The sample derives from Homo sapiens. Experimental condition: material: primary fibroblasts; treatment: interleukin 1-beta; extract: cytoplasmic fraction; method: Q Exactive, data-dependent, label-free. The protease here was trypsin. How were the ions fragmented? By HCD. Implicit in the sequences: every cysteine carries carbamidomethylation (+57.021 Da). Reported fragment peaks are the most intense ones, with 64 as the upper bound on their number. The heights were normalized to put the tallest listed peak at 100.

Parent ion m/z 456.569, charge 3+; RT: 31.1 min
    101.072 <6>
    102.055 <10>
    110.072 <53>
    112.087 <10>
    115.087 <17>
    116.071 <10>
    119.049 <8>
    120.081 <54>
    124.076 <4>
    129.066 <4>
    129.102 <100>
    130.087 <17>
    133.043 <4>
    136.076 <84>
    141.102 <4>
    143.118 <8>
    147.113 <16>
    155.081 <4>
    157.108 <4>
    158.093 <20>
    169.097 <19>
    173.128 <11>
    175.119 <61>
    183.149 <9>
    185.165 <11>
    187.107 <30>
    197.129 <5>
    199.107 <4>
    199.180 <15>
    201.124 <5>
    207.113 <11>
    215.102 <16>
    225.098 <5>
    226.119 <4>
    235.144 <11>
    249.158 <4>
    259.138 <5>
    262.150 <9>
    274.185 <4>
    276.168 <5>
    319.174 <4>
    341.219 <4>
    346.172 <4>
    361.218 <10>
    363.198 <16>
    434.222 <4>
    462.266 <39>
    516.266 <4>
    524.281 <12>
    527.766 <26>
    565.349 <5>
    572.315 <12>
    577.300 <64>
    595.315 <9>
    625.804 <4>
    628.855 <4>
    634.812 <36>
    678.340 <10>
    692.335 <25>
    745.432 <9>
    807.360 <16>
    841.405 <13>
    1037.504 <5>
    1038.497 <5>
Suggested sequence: VDVGRYTDVSTR
Certainty: 0.99
Elemental formula: C57H94N18O21
Monoisotopic mass: 1366.6841 Da
Explained intensity: 38%
Cleavages seen: 9 of 11
From protein: Thioredoxin-related transmembrane protein 2 (TMX2, Q9Y320)
Observed mass: 1366.685 Da
Peak annotations: 112.087 imm(R-NH3) | 136.076 imm(Y) | 157.108 y1-H2O+ | 158.093 y1-NH3+ | 175.119 y1+ | 187.107 a2+ | 215.102 b2+ | 259.138 y2-NH3+ | 276.168 y2+ | 346.172 y3-NH3+ | 363.198 y3+ | 462.266 y4+ | 527.766 y9++ | 625.804 y11-H2O++ | 634.812 y11++ | 678.340 y6+ | 841.405 y7+ | 1037.504 y9-NH3+